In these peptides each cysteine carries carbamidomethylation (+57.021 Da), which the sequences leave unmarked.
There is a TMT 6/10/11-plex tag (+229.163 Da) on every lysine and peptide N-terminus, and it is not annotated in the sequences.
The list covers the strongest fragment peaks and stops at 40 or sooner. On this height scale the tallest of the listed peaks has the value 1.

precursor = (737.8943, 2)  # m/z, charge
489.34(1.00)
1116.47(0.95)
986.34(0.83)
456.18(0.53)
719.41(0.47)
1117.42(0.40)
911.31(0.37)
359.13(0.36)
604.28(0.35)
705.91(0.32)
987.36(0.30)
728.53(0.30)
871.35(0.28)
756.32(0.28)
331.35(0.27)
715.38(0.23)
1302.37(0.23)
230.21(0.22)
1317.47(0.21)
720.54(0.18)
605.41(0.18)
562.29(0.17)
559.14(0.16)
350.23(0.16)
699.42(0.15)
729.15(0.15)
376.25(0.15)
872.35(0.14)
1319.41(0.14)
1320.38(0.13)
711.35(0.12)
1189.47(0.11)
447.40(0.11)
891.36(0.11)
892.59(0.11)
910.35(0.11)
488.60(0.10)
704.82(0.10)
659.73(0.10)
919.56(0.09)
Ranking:
1. EPQGDDDLK (prob. 0.99)
Modified residues: only the fixed ones
Formula: C57[13C]8H105N13[15N]2O23
Calculated monoisotopic mass: 1473.7717 Da
Precursor error: +1.6 ppm
From protein: Transcriptional adapter 1 (Tada1, Q99LM9)
Species: Mus musculus
Precursor neutral mass: 1473.774 Da
Identified fragments:
y2: 489.34
y8: 1116.47
b7: 986.34
b2: 456.18
y4: 719.41
y8 13C: 1117.42
b1: 359.13
y3: 604.28
b7 13C: 987.36
b6: 871.35
b5: 756.32
y4 13C: 720.54
y3 13C: 605.41
parent-H2O++: 729.15
y1: 376.25
b6 13C: 872.35
y6: 891.36

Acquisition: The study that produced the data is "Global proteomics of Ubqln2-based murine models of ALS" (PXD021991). Organisms in this study: Homo sapiens and Mus musculus. Conditions of this sample: material: hippocampus; tmt channels: Ubqln2 knockout and wild type littermates mixed; method: TMT10-plex SPS-MS3, Orbitrap Fusion; fraction: 4. enzyme=trypsin. Precursor fragmentation: CID. The fragment scans are low resolution (about ±0.5 m/z).